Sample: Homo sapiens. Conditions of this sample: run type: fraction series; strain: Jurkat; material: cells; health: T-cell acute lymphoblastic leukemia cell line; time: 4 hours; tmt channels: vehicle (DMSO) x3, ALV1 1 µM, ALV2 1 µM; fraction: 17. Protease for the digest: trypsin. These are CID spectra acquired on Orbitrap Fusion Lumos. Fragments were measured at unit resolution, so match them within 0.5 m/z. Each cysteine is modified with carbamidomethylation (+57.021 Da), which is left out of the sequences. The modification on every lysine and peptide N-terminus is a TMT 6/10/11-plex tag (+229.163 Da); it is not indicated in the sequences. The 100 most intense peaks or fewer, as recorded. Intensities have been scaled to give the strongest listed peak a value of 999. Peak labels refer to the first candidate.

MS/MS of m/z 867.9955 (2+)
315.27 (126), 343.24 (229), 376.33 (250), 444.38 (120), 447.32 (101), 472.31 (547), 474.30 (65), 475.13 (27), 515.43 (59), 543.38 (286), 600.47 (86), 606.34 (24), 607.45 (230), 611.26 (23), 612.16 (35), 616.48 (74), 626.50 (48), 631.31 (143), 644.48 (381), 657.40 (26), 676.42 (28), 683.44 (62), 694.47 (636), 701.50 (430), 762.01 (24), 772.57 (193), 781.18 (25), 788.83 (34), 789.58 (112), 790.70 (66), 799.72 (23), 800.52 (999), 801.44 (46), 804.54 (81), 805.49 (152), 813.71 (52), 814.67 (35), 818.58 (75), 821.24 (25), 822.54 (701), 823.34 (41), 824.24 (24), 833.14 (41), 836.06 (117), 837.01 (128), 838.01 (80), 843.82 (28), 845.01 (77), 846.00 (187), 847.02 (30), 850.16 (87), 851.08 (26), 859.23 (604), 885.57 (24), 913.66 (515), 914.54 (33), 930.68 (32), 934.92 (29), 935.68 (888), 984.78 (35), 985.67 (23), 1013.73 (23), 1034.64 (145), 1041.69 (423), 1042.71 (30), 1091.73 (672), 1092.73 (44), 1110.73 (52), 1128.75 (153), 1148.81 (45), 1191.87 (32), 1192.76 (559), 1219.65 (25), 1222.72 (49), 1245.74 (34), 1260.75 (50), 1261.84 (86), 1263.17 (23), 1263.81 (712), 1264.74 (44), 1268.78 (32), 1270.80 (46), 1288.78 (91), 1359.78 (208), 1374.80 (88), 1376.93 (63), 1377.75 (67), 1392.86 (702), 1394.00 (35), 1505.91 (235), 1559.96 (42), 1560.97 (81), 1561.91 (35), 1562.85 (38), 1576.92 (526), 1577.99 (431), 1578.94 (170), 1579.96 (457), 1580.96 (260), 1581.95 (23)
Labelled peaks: 376.33 [y1 +K], 447.32 [y2 +A], 607.45 [y3 +C], 694.47 [y4 +S], 822.54 [y5 +Q], 935.68 [y6 +I], 1034.64 [y7 +V], 1091.73 [y8 +G], 1192.76 [y9 +T], 1263.81 [y10 +A], 1392.86 [y11 +E], 343.24 [b1 +I], 472.31 [b2 +E], 543.38 [b3 +A], 644.48 [b4 +T], 701.50 [b5 +G], 800.52 [b6 +V], 913.66 [b7 +I], 1041.69 [b8 +Q], 1128.75 [b9 +S], 1288.78 [b10 +C], 1359.78 [b11 +A], 676.42 [y4-H2O], 804.54 [y5-H2O], 805.49 [y5-NH3], 1245.74 [y10-H2O], 1374.80 [y11-H2O], 626.50 [b4-H2O], 683.44 [b5-H2O], 1110.73 [b9-H2O], 1270.80 [b10-H2O], 315.27 [a1], 444.38 [a2], 515.43 [a3], 616.48 [a4], 772.57 [a6], 1013.73 [a8], 1260.75 [a10], 859.23 [precursor-H2O++], 801.44 [b6 isotope], 823.34 [y5 isotope], 914.54 [b7 isotope], 1042.71 [b8 isotope], 1092.73 [y8 isotope], 1264.74 [y10 isotope], 1394.00 [y11 isotope]
Putative IDs:
#1 IEATGVIQSCAK, probability 99%
PTMs: only the fixed ones | Calculated monoisotopic mass: 1733.9752 Da | Precursor mass error: +0.7 ppm | Cleavages seen: 11 of 11 | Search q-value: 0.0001 | Source protein: Pericentriolar material 1 protein (PCM1, Q15154) | Protein's organism: Homo sapiens | Neutral mass: 1733.976 Da | Order not shown by the fragments: none